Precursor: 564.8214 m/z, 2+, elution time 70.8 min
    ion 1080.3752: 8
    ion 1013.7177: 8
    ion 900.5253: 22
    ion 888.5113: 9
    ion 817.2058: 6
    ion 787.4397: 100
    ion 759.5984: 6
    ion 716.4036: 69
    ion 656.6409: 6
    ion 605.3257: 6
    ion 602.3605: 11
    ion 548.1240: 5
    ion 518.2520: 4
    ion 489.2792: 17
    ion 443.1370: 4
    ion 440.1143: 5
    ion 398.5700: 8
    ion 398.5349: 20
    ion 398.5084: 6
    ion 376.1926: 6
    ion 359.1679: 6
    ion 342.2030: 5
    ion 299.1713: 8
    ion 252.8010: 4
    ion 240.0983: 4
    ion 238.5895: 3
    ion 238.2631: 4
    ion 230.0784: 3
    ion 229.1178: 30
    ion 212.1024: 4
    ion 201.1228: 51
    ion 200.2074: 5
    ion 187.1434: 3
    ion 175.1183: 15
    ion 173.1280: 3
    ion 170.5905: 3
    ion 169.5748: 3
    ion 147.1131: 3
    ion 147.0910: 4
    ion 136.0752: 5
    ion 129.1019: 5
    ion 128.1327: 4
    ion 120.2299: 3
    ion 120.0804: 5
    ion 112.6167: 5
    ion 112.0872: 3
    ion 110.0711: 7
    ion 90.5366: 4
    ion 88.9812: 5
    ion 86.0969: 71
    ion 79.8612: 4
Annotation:
y1: 175.1183
y3: 376.1926
y4: 489.2792
y5: 602.3605
y6: 716.4036
y7: 787.4397
y8: 900.5253
b2: 229.1178
b3: 342.2030
y3-NH3: 359.1679
a2: 201.1228
int(LAN): 299.1713
L/I immonium: 86.0969
R-NH3 immonium: 112.0872
Best match: DLLANLINSR 99%
Modified residues: none; Elemental formula: C48H85N15O16; Calculated monoisotopic mass: 1127.6299 Da; Precursor mass error: -1.4 ppm; Matched intensity: 68%; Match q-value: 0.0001; Stretches of unproven order: D1-L2, N8-S9

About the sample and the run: The biological source of the sample is Schistosoma mansoni. Digestion of the proteins employed trypsin. Spectra from Q Exactive HF.